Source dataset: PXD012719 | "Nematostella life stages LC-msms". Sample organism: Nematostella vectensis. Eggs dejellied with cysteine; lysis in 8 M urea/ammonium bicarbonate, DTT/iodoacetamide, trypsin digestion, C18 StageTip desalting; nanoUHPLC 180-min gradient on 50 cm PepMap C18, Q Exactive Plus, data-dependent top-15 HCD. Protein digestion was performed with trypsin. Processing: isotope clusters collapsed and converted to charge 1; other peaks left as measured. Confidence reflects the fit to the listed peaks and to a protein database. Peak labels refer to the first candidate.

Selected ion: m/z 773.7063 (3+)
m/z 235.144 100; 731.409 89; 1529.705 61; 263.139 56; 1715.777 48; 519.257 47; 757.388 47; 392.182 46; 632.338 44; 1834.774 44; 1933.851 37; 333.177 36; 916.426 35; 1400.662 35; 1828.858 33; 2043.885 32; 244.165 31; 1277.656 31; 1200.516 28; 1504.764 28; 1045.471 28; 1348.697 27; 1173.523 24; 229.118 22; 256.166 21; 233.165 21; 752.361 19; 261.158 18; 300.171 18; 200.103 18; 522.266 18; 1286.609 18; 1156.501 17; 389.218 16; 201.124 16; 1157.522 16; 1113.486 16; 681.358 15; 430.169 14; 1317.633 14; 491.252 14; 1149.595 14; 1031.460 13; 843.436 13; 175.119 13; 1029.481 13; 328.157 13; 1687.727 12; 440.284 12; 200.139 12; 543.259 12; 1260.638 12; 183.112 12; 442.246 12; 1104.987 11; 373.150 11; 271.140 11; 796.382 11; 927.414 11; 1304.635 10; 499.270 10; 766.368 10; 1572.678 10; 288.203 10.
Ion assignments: y2 +NK at 261.158, y4 +NF at 522.266, y8 at 916.426, y9 +E at 1045.471, y10 +Q at 1173.523, y11 +I at 1286.609, y12 +N at 1400.662, y13 +E at 1529.705, y14 +W at 1715.777, y15 +L at 1828.858, b2 +YV at 263.139, b3 +E at 392.182, b4 +V at 491.252, y10-NH3 at 1156.501, a2 at 235.144, internal WEN at 430.169, internal LWEN at 543.259
Putative peptide: YVEVLWENIQEGEAHNFNK
ID confidence: almost certain
Modified residues: none | Calculated mass: 2318.0968 Da | Intensity explained: 37% | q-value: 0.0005 | Protein match: Metalloendopeptidase (NEMVEDRAFT_v1g202726, A7RVF7) | Location: 149-167 | Measured neutral mass: 2318.097 Da | Residues whose order the peaks leave open: Y1-V2, G12-H15, N16-F17, N18-K19